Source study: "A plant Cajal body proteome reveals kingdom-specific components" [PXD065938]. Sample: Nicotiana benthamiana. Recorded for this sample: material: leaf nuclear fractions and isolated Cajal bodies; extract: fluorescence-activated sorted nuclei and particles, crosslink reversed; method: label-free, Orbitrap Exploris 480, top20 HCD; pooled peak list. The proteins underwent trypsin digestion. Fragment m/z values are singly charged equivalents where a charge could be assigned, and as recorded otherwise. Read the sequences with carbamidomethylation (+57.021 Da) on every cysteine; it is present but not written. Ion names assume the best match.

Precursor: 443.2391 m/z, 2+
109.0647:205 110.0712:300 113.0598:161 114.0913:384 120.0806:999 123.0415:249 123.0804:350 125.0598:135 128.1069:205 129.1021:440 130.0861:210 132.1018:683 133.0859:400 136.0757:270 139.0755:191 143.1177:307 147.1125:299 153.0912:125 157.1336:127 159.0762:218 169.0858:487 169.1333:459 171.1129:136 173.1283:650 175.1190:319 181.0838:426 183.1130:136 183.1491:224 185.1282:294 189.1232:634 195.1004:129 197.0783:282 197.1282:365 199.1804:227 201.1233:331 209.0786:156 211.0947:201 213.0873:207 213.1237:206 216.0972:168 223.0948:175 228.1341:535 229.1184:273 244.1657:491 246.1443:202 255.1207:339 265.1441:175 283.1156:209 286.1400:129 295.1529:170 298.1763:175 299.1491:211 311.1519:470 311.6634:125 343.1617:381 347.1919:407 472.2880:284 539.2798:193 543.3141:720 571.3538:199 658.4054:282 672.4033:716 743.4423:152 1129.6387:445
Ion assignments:
543.3141 y6
132.1018 y1
189.1232 y2
228.1341 b3
347.1919 y4
114.0913 y1-18
343.1617 b4
246.1443 y3
539.2798 b6
171.1129 y2-18
Shortlist:
#1 GGLDPVTGGL (confident, 99%)
Mods: none
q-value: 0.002
Precursor neutral mass: 884.464 Da
Termini: one end was not made by the enzyme
Order taken from the database: G1-L3, P5-V6